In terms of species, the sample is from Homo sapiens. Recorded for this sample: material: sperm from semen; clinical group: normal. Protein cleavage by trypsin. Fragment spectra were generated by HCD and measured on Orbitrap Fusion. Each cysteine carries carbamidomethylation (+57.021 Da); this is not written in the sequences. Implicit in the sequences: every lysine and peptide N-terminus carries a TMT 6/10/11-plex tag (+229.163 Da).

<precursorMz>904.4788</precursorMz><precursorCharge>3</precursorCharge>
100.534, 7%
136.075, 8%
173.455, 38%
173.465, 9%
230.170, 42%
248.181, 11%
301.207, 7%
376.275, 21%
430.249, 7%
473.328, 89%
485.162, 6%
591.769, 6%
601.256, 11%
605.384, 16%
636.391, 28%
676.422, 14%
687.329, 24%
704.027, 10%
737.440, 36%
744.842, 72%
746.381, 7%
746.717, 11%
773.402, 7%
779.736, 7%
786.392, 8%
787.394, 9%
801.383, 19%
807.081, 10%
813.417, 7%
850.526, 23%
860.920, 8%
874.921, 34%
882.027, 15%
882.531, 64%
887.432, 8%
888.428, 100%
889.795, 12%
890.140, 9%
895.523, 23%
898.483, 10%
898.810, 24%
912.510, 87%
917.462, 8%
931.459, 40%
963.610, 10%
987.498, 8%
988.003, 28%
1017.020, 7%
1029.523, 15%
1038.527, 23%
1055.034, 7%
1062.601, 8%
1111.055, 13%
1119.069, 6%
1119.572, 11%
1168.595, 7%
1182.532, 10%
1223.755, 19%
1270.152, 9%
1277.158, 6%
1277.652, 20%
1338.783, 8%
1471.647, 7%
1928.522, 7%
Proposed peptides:
- AENTQDVRDDDIFIITYPK (0.99)
Chemical formula: C115[13C]8H193N27[15N]2O39
Theoretical neutral mass: 2710.4220 Da
Mass error: -2.7 ppm
Explained intensity: 66%
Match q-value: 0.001
Source protein: Sulfotransferase 2B1 (SULT2B1, O00204)
Position in protein: 52-70
Precursor neutral mass: 2710.415 Da
Cleavage: one end was not made by the enzyme
Order not fixed by the main ion series: N3-Q5, R8-D10
Fragment ions: y1 = 376.275 | y2 = 473.328 | y3 = 636.391 | y4 = 737.440 | y5 = 850.526 | y6 = 963.610 | y8 = 1223.755 | y9 = 1338.783 | y13²⁺ = 912.510 | b1 = 301.207 | b2 = 430.249 | b5 = 773.402 | b6 = 888.428 | b7 = 987.498 | b10²⁺ = 687.329 | b11²⁺ = 744.842 | b12²⁺ = 801.383 | b13²⁺ = 874.921 | b14²⁺ = 931.459 | b15²⁺ = 988.003 | b16²⁺ = 1038.527 | b18²⁺ = 1168.595 | b11-NH3 = 1471.647 | b16-H2O²⁺ = 1029.523 | b17-H2O²⁺ = 1111.055 | parent-H2O³⁺ = 898.483 | parent-NH3³⁺ = 898.810 | imm. Y = 136.075 | whole tag = 230.170